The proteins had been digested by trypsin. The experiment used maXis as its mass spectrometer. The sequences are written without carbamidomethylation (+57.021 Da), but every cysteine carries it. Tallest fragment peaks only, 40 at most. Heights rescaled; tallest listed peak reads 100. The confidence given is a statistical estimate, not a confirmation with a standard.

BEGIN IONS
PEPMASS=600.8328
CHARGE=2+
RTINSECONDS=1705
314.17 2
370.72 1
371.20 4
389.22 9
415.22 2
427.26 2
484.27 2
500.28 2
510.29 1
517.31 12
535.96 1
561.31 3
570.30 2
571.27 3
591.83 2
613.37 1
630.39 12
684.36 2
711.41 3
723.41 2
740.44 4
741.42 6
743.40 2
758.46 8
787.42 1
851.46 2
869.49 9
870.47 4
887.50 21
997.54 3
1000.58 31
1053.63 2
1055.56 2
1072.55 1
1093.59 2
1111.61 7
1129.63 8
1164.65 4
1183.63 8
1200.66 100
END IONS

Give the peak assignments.
b3 314.17
y4-H2O 371.20
y4 389.22
int. LEQL 484.27
y5-NH3 500.28
y5 517.31
b5 571.27
precursor-H2O++ 591.83
y6-NH3 613.37
y6 630.39
b6 684.36
y7-NH3 741.42
y7 758.46
b8-H2O 851.46
b8 869.49
y8-NH3 870.47
y8 887.50
b9 997.54
y9 1000.58
y10-H2O 1111.61
y10 1129.63
precursor 1200.66

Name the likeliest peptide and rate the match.
AELEQLKGQGK - high, 99%

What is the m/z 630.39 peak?
That peak, m/z 630.39, is y6: the last 6 residues (LKGQGK), charge 1+.

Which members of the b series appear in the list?
b3, b5, b6, b8 and b9.

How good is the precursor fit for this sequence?
The mass error is 0.0 ppm, as the calculated m/z is 600.8328.